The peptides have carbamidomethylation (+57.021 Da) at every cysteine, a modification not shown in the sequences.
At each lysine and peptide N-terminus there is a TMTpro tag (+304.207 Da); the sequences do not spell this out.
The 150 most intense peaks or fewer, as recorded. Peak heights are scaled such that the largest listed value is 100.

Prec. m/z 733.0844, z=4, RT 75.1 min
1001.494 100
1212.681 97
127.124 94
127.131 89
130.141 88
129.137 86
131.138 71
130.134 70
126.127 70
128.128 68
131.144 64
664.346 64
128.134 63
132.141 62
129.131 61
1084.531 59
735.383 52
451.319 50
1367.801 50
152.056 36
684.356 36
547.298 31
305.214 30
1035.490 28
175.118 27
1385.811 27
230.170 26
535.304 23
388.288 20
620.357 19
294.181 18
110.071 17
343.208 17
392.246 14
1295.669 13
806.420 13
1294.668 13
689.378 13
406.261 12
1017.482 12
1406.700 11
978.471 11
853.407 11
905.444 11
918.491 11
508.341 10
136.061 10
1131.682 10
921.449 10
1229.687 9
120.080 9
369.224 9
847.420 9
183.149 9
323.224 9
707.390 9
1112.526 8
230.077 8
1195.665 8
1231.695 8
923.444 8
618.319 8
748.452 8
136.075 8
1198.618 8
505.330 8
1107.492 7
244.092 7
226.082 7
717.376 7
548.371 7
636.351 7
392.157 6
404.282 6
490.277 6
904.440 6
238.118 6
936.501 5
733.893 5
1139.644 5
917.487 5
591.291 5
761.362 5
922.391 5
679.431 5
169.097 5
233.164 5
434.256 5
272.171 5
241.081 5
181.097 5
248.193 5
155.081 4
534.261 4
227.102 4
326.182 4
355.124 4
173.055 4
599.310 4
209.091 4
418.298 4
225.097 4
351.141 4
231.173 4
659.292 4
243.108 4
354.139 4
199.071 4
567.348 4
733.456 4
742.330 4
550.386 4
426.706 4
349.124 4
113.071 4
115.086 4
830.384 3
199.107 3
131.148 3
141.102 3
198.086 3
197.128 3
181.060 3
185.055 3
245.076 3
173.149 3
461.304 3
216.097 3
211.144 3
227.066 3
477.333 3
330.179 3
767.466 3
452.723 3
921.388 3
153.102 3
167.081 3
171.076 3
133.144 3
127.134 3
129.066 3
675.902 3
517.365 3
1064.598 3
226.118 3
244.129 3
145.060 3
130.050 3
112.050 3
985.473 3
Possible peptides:
- TEEAADGGMQNEPLT[Phospho]PGYHGFPAR: 0.99
Chemical formula: C117[13C]7H187N32[15N]2O44PS | Calculated mass: 2928.3074 Da | Mass error: +0.4 ppm | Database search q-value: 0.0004 | Source protein: RNA binding protein fox-1 homolog 2 (Rbfox2, Q8BP71) | Position in protein: 51-74 | Measured neutral mass: 2928.308 Da | Order not shown by the fragments: M9-T15, P22-A23
Fragment annotation: y9 at 1001.49 | tag reporter at 127.12 | tag reporter at 127.13 | tag reporter at 130.14 | tag reporter at 129.14 | tag reporter at 131.14 | tag reporter at 130.13 | tag reporter at 126.13 | tag reporter at 128.13 | tag reporter at 131.14 | b3 at 664.35 | tag reporter at 128.13 | tag reporter at 132.14 | tag reporter at 129.13 | y10-H3PO4 at 1084.53 | b4 at 735.38 | y6 at 684.36 | y5 at 547.30 | whole tag at 305.21 | b8 at 1035.49 | y1 at 175.12 | b2 at 535.30 | H immonium at 110.07 | y3 at 343.21 | y12-H3PO4+i at 1295.67 | b5 at 806.42 | y12-H3PO4 at 1294.67 | b1 at 406.26 | b8-H2O at 1017.48 | b7 at 978.47 | b6 at 921.45 | F immonium at 120.08 | y7 at 847.42 | int. PL-CO at 183.15 | a4 at 707.39 | int. DGG at 230.08 | Y immonium at 136.08 | int. NE at 244.09 | int. NE-H2O at 226.08 | b4-H2O at 717.38 | a3 at 636.35 | int. PLT[Phospho] at 392.16 | y4 at 490.28 | y8 at 904.44 | int. PA at 169.10 | int. PG at 155.08 | int. EP at 227.10 | y3-NH3 at 326.18 | int. DG at 173.06 | y11-H3PO4^2 at 599.31 | int. EP-H2O at 209.09 | int. PGYHGF at 659.29 | int. QN at 243.11 | int. EP-CO at 199.11 | tag reporter at 131.15 | int. PA-CO at 141.10 | int. NE-CO at 216.10 | int. PL at 211.14 | y8^2 at 452.72 | tag reporter at 133.14 | tag reporter at 127.13 | int. DG-CO at 145.06

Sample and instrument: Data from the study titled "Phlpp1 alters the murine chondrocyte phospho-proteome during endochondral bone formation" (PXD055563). The sample was taken from Mus musculus. The sample: material: chondrocytes; extract: phosphopeptide enriched (Fe-NTA); fraction: 07. For digestion, trypsin was used. Measurements were performed with Orbitrap Fusion Lumos as the instrument.